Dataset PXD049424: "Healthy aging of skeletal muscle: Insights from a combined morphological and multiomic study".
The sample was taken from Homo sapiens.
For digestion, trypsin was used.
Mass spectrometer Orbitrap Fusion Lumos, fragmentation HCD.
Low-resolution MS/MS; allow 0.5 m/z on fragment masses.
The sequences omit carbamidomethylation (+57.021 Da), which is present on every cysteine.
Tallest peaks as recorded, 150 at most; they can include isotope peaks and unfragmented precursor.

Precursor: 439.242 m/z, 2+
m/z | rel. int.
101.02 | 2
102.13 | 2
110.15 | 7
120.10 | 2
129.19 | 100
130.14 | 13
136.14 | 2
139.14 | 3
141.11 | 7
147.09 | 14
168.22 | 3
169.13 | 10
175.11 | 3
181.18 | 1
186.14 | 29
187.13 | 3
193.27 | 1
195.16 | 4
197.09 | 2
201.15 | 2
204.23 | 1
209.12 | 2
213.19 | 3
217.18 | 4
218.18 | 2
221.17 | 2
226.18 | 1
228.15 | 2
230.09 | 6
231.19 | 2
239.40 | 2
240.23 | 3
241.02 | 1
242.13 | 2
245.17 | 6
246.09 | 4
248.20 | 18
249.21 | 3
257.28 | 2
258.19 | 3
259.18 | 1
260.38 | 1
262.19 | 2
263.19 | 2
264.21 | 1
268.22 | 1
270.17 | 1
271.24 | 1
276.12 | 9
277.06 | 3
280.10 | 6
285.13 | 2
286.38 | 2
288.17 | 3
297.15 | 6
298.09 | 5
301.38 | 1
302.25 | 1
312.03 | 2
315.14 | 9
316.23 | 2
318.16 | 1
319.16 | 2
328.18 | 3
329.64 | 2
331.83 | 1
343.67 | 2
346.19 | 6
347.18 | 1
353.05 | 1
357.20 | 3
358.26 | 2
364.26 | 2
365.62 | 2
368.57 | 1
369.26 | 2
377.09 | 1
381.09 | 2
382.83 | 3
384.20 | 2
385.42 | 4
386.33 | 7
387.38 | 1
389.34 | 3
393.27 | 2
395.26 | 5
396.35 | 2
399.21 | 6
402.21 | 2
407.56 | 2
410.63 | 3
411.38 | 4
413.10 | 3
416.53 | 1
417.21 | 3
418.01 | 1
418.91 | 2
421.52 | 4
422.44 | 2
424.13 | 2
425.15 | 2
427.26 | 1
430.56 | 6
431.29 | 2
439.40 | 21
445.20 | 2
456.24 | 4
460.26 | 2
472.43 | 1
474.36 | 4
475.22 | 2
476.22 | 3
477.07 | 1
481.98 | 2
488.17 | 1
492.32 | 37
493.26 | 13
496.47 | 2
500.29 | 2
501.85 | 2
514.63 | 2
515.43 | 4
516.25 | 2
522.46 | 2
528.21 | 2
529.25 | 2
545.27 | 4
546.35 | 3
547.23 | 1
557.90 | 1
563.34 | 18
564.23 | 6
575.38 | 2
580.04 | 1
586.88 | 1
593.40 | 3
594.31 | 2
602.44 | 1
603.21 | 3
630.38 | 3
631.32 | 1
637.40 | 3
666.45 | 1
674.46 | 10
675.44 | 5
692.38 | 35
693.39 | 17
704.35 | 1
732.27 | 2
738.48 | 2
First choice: GKEAPFTK - almost certain, 99%
Mods: none
Elemental formula: C40H64N10O12
Monoisotopic mass: 876.4705 Da
Explained intensity: 48%
Backbone bonds with an ion: 6 of 7
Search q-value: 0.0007
From protein: Carbonic anhydrase 3 (CA3, P07451)
Organism: Homo sapiens
Precursor neutral mass: 876.469 Da
Order not shown by the fragments: G1-K2
Marked peaks: 129.19 y1-H2O, 147.09 y1, 168.22 b2-H2O, 169.13 b2-NH3, 186.14 b2, 248.20 y2, 297.15 b3-H2O, 315.14 b3, 395.26 y3, 492.32 y4, 493.26 y4+i, 563.34 y5, 564.23 y5+i, 630.38 b6, 631.32 b6+i, 674.46 y6-H2O, 692.38 y6, 693.39 y6+i